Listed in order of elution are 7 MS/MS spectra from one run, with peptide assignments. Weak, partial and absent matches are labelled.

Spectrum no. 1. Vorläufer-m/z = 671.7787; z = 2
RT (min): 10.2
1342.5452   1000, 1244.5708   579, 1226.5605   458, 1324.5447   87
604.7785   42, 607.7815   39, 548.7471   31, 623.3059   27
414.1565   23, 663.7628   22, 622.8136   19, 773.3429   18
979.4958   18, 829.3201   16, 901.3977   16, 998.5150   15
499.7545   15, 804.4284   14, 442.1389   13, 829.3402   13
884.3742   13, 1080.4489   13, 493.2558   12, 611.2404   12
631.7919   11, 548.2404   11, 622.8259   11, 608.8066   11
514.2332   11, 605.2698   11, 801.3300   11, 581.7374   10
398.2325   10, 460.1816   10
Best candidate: SC(cam)GHQTSAS(ph)SLK
Match confidence: tentative
Not ruled out: SC(cam)GHQTSASS(ph)LK, tentative
Localization is not certain.
Precursor neutral mass: 1341.543 Da
Peaks accounted for under the best match: 514.2332 y4 | 773.3429 y7 | 901.3977 y8 | 548.2404 y10++ | 829.3201 b8 | 884.3742 y8-NH3 | 801.3300 a8 | 1342.5452 p

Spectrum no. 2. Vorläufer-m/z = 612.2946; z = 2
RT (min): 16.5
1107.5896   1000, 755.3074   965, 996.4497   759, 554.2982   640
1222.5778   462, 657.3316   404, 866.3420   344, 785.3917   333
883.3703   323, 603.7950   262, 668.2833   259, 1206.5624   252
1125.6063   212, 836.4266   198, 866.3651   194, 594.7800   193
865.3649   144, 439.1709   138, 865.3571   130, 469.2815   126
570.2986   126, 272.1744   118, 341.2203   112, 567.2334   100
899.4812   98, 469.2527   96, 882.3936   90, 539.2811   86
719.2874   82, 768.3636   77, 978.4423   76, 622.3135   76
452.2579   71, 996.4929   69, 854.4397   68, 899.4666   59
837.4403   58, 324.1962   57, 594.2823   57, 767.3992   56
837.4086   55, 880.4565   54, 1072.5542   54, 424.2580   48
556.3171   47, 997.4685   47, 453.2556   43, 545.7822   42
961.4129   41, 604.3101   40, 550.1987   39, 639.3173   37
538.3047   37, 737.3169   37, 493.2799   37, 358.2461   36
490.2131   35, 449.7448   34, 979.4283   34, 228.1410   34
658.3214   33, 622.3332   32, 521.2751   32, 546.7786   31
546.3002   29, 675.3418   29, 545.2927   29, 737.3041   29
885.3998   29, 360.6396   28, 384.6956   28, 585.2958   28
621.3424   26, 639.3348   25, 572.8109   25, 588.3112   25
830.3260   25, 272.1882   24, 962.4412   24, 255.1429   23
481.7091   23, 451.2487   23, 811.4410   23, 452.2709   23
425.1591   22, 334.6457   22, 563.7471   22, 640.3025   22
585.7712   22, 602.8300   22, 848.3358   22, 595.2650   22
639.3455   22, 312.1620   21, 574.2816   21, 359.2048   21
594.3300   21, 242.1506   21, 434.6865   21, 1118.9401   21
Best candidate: QVLQSTQS(ph)PR
Match confidence: confident
Formula: C47H83N16O20P
Backbone bonds with an ion: 7 of 9
Precursor neutral mass: 1222.575 Da
Peaks accounted for: 272.1744 y2 | 439.1709 y3 | 567.2334 y4 | 668.2833 y5 | 334.6457 y5++ | 755.3074 y6 | 883.3703 y7 | 996.4497 y8 | 341.2203 b3 | 469.2815 b4 | 556.3171 b5 | 255.1429 y2-NH3 | 469.2527 y4-H3PO4 | 550.1987 y4-NH3 | 570.2986 y5-H3PO4 | 657.3316 y6-H3PO4 | 737.3041 y6-H2O | 785.3917 y7-H3PO4 | 865.3571 y7-H2O | 866.3420 y7-NH3 | 978.4423 y8-H2O | 979.4283 y8-NH3 | 449.7448 y8-H3PO4++ | 490.2131 y8-NH3++ | 324.1962 b3-NH3 | 452.2579 b4-NH3 | 538.3047 b5-H2O | 539.2811 b5-NH3 | 639.3455 b6-H2O | 767.3992 b7-H2O | 854.4397 b8-H3PO4 | 603.7950 p-NH3++ | 242.1506 internal LQ

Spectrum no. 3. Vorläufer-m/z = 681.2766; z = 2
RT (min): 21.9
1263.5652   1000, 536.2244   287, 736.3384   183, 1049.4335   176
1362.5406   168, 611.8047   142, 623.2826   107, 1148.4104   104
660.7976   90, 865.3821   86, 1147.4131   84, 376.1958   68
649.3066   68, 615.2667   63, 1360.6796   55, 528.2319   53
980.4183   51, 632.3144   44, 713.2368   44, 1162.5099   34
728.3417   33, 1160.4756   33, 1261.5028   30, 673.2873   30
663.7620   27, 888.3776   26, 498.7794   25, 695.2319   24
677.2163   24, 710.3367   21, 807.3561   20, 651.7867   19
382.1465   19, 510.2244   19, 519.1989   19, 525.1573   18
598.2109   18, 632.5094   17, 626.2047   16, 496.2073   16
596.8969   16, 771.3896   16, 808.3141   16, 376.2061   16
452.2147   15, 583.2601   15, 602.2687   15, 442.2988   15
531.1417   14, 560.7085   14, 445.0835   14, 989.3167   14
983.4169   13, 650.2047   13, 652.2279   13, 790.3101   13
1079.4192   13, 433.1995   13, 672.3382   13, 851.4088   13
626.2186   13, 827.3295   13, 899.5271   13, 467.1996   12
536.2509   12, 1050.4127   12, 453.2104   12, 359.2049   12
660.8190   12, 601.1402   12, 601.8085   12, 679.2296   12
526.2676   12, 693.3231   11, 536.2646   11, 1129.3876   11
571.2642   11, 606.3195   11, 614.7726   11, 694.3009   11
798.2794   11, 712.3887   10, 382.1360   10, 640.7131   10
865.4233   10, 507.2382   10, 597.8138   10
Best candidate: TLS(ph)DESIC(cam)SNR
Match confidence: confident
Formula: C49H85N16O25PS
Backbone bonds with an ion: 7 of 10
Precursor neutral mass: 1360.539 Da
Peaks accounted for: 376.1958 y3 | 536.2244 y4 | 649.3066 y5 | 736.3384 y6 | 865.3821 y7 | 433.1995 y7++ | 980.4183 y8 | 1147.4131 y9 | 382.1360 b3 | 626.2047 b5 | 713.2368 b6 | 519.1989 y4-NH3 | 1049.4335 y9-H3PO4 | 1129.3876 y9-H2O | 1162.5099 y10-H3PO4 | 528.2319 b5-H3PO4 | 615.2667 b6-H3PO4 | 695.2319 b6-H2O | 728.3417 b7-H3PO4 | 808.3141 b7-H2O | 888.3776 b8-H3PO4 | 598.2109 a5 | 525.1573 internal LS(ph)DE | 1148.4104 y9 M+1

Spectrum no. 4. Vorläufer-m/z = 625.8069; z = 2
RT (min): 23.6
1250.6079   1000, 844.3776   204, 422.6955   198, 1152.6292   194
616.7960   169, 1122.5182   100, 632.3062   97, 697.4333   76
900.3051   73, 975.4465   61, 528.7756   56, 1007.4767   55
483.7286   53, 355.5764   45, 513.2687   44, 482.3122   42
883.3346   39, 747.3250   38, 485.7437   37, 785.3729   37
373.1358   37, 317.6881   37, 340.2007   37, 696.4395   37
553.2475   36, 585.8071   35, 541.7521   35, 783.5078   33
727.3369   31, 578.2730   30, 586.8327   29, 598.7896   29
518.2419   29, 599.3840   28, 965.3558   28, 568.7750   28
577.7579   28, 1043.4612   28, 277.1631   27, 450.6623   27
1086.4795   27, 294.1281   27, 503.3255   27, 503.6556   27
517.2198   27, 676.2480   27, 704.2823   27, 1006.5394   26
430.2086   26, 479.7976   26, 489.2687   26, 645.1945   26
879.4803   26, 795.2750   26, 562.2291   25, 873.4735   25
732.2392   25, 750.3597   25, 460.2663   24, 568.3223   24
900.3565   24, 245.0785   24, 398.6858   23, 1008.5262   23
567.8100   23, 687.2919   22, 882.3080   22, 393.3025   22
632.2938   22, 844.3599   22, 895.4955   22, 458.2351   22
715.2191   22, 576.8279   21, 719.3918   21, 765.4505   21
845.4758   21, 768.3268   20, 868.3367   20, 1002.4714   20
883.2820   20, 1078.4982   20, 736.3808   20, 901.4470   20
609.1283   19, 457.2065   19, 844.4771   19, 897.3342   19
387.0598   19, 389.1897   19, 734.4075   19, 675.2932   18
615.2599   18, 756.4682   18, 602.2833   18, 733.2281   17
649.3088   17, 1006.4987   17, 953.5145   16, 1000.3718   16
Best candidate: KDGSS(ph)PPLLEK
Match confidence: leaning
Not ruled out: KDGS(ph)SPPLLEK, doubtful
Localization is not certain.
Precursor neutral mass: 1249.599 Da
Peaks accounted for under the best match: 599.3840 y5 | 696.4395 y6 | 1007.4767 y9 | 1122.5182 y10 | 975.4465 b9 | 340.2007 y6-NH3++ | 765.4505 y7-H3PO4 | 553.2475 y10-NH3++ | 457.2065 b5-H3PO4 | 844.3599 b8-H2O | 422.6955 b8-H2O++ | 1006.5394 b10-H3PO4 | 1086.4795 b10-H2O | 576.8279 p-H3PO4++ | 616.7960 p-H2O++ | 1250.6079 p

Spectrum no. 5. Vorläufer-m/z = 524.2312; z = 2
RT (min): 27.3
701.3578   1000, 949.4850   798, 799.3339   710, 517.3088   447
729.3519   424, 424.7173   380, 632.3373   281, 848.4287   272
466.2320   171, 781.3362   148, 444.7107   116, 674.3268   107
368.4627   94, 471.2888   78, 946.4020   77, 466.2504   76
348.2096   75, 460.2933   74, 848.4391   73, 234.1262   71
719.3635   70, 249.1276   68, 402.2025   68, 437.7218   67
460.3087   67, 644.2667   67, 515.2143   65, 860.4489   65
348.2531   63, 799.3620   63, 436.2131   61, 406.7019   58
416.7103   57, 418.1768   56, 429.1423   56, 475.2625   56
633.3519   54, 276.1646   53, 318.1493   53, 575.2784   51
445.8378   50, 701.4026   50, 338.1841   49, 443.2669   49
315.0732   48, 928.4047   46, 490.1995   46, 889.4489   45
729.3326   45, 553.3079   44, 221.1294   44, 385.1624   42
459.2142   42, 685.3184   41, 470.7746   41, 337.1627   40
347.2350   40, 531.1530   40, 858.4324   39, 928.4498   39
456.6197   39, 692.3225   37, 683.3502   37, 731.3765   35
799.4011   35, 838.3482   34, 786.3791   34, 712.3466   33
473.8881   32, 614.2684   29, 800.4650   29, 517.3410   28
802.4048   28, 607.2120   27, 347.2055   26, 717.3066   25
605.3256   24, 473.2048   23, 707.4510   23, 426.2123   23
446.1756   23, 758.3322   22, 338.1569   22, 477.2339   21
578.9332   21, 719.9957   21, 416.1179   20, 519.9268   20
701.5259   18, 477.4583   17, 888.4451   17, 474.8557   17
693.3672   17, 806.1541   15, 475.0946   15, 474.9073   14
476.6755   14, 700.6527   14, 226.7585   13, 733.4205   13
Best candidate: TFS(ph)DGLATR
Match confidence: confident
Formula: C41H67N12O18P
Backbone bonds with an ion: 7 of 8
Precursor neutral mass: 1046.448 Da
Peaks accounted for: 276.1646 y2 | 347.2055 y3 | 460.2933 y4 | 517.3088 y5 | 632.3373 y6 | 799.3339 y7 | 946.4020 y8 | 249.1276 b2 | 416.1179 b3 | 531.1530 b4 | 443.2669 y4-NH3 | 701.3578 y7-H3PO4 | 781.3362 y7-H2O | 848.4287 y8-H3PO4 | 928.4047 y8-H2O | 424.7173 y8-H3PO4++ | 318.1493 b3-H3PO4 | 490.1995 b5-H3PO4 | 674.3268 b7-H3PO4 | 221.1294 a2 | 515.2143 p-H2O++ | 315.0732 internal FS(ph)

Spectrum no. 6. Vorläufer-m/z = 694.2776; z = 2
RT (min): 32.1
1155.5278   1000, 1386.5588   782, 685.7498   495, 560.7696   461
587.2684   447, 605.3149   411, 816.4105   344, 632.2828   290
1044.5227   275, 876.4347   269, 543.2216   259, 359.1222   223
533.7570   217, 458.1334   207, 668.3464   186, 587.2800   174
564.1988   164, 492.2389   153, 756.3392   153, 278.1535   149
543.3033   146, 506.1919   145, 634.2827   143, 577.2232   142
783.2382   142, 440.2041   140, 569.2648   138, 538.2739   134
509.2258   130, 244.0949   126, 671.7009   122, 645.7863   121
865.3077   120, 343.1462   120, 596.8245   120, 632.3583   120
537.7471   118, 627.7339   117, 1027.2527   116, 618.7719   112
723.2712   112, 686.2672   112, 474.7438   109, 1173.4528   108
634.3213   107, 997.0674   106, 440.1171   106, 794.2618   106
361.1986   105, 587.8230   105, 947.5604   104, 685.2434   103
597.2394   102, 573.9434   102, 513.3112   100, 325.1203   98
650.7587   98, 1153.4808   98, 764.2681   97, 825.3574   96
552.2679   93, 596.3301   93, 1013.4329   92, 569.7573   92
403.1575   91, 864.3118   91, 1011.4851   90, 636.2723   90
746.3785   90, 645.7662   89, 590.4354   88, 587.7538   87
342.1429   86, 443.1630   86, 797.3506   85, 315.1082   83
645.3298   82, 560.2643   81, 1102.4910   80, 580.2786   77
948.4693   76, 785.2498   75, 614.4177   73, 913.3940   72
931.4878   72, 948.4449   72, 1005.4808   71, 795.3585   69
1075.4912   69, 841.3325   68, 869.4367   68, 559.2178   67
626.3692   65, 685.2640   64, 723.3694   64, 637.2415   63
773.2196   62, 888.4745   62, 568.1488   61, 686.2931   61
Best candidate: SQGS(ph)PMDPMVMK
Match confidence: fairly confident
Formula: C53H91N14O21PS3
Backbone bonds with an ion: 4 of 11
Precursor neutral mass: 1386.541 Da
Peaks accounted for: 278.1535 y2 | 605.3149 y5 | 650.7587 y11++ | 440.1171 b4 | 783.2382 b7 | 537.7471 y10-H3PO4++ | 342.1429 b4-H3PO4

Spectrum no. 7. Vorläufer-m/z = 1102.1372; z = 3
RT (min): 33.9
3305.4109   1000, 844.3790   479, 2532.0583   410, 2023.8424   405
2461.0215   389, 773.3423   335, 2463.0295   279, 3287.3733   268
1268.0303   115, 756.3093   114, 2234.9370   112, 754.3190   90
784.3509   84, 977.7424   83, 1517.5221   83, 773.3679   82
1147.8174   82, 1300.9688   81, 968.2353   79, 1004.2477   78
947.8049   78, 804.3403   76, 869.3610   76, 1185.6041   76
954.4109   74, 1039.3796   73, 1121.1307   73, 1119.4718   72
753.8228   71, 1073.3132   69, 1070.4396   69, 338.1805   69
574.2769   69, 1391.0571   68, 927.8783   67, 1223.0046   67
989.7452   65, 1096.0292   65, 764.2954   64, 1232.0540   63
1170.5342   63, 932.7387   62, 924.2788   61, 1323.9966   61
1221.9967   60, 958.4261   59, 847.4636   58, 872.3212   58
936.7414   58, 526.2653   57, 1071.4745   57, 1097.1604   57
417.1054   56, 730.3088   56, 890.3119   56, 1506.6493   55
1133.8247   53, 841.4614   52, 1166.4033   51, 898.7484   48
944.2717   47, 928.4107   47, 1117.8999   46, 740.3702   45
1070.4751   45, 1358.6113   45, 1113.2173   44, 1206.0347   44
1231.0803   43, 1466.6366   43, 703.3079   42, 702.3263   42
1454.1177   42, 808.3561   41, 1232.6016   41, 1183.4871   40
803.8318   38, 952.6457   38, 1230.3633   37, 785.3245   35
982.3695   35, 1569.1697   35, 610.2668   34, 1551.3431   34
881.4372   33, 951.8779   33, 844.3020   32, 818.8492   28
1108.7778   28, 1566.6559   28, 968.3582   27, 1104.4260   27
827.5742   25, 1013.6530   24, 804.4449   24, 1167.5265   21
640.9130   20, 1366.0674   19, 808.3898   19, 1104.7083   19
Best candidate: STEQQQAAPEPDPSTMTPQEQQQY(ph)WYR
Match confidence: fairly confident
Formula: C138H203N38O53PS
Backbone bonds with an ion: 9 of 26
Precursor neutral mass: 3303.390 Da
Peaks accounted for: 338.1805 y2 | 803.8318 y11++ | 869.3610 y12++ | 2234.9370 y17 | 2461.0215 y19 | 2532.0583 y20 | 1366.0674 y22++ | 773.3423 b7 | 844.3790 b8 | 1070.4751 b10 | 1167.5265 b11 | 1466.6366 b14 | 1221.9967 y19-H2O++ | 756.3093 b7-NH3 | 1071.4745 b10 M+1

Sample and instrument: Sampled organism(s): Homo sapiens. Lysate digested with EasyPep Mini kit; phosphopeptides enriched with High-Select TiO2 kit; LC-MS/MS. Recorded for this sample: strain: HEK293T; material: cell lysate; extract: TiO2 phosphopeptide enrichment. Protein digestion was performed with trypsin.